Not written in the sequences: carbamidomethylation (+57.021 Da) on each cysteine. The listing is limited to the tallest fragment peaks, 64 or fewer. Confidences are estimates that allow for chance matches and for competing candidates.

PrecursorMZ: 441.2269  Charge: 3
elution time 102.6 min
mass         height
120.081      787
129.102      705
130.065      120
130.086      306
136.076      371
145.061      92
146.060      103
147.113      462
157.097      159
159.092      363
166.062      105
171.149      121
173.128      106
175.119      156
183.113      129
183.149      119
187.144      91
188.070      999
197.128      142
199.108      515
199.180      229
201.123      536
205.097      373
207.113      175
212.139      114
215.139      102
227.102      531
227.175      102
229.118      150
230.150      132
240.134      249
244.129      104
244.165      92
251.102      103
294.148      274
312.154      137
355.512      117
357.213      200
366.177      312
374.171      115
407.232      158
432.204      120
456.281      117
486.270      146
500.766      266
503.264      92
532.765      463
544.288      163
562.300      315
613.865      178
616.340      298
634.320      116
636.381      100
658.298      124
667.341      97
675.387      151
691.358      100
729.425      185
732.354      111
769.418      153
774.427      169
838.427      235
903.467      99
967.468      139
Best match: GSIPEFFHIM[Oxidation]K
Confidence: secure
Alternative assignments: none in contention
Molecular formula: C62H92N14O16S; Monoisotopic mass: 1320.6536 Da; Mass error: +3.9 ppm; Explained intensity: 37%; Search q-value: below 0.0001; Species: Homo sapiens; Precursor neutral mass: 1320.659 Da
Labelled peaks: 120.081 immonium F, 129.102 y1-H2O, 130.086 y1-NH3, 145.061 b2, 147.113 y1, 230.150 a3, 240.134 b3-H2O, 294.148 y2, 355.512 y8(3+), 374.171 internal PEF, 407.232 y3, 432.204 internal FFH, 500.766 y8-CH4SO(2+), 532.765 y8(2+), 544.288 y4, 658.298 internal PEFFH, 691.358 y5, 774.427 y6-CH4SO, 838.427 y6, 903.467 y7-CH4SO, 967.468 y7

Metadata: Organism: Homo sapiens. Recorded for this sample: strain: SUM159; material: cancer cells; resistance: MZ1-resistant; extract: total proteome. Protease for the digest: trypsin. MS/MS fragmentation: HCD.